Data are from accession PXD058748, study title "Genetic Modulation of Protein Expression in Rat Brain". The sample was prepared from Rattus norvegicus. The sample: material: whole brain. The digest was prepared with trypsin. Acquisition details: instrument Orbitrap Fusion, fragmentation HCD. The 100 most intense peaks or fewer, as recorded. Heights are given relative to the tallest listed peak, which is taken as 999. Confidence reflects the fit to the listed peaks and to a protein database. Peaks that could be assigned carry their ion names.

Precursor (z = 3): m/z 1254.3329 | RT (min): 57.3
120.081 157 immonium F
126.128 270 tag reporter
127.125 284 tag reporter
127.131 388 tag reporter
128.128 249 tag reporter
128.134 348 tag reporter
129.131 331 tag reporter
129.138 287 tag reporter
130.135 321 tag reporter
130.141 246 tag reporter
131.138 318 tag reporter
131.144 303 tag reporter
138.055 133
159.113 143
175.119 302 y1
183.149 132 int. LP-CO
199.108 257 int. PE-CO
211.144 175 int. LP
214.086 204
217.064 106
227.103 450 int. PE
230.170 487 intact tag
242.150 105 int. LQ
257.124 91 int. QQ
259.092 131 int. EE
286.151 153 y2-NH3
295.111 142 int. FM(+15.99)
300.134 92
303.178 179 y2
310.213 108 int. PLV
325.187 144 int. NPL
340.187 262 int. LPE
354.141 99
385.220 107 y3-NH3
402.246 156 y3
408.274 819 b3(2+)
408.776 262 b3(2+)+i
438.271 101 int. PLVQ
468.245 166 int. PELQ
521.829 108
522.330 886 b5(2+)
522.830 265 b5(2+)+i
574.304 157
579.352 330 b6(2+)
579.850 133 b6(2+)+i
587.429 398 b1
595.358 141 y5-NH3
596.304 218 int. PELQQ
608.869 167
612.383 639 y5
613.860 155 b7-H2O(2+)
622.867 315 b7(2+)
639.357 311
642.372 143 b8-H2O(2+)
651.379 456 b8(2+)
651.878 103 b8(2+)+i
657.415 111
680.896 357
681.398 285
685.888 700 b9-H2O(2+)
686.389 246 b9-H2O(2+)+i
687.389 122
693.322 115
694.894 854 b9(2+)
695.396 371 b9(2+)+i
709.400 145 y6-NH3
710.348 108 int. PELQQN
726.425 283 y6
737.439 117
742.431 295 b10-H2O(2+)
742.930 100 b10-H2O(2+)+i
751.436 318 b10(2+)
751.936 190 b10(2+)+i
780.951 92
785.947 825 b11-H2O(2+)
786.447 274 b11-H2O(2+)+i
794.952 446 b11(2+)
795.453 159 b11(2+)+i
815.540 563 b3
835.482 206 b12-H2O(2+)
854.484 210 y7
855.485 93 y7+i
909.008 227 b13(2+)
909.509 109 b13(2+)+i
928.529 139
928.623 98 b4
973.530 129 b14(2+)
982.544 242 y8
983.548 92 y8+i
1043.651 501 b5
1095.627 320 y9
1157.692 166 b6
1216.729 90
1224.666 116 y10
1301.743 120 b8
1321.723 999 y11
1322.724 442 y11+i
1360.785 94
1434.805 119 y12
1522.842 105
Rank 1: (+229.16)-K(+229.16)LDLDNSGSLSVEEFM(+15.99)SLPELQQNPLVQR
Confidence in the match: 99%
Elemental formula: C158[13C]8H272N40[15N]2O54S; Monoisotopic mass: 3759.9759 Da; Error: +0.3 ppm; Explained intensity: 88%; Protein's organism: Rattus norvegicus